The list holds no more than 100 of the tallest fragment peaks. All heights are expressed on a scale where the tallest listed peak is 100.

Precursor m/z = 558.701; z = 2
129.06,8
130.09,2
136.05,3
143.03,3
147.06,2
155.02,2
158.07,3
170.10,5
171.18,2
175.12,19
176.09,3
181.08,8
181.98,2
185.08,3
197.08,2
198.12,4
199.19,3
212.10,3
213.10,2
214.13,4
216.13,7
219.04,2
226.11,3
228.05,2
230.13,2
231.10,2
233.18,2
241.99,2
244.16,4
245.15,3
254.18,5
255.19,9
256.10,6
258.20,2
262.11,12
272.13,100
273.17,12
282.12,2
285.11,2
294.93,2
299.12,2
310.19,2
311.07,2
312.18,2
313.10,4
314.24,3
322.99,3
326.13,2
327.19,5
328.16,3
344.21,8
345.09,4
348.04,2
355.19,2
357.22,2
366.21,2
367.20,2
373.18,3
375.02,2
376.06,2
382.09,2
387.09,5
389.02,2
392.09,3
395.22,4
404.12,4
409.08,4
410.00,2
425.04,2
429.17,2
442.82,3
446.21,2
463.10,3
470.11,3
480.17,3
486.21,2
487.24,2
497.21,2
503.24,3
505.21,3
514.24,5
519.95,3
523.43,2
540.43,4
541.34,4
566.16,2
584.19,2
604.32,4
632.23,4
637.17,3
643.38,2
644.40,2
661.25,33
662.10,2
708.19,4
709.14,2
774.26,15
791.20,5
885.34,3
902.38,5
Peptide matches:
  Y[+79.9663]EPAS[+79.9663]HPR (prob. 95%)
Elemental formula: C42H63N13O19P2; Monoisotopic mass: 1115.3838 Da; Explained intensity: 30%; Residues the ladder does not order: Y1-P3, A4-S5
Peak assignments: y1 175.12, a1 216.13, y2-17 255.19, y2 272.13, y3 409.08, b3 470.11, b5 708.19, b5 iso1 709.14

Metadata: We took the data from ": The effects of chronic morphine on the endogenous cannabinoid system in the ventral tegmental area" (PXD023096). The sample derives from Rattus norvegicus. Experimental condition: strain: Sprague Dawley; material: ventral tegmental area tissue; extract: RIPA lysate, SDS-PAGE in-gel trypsin digest. MS used: Orbitrap Fusion Lumos. Fragment tolerance: 0.5 m/z.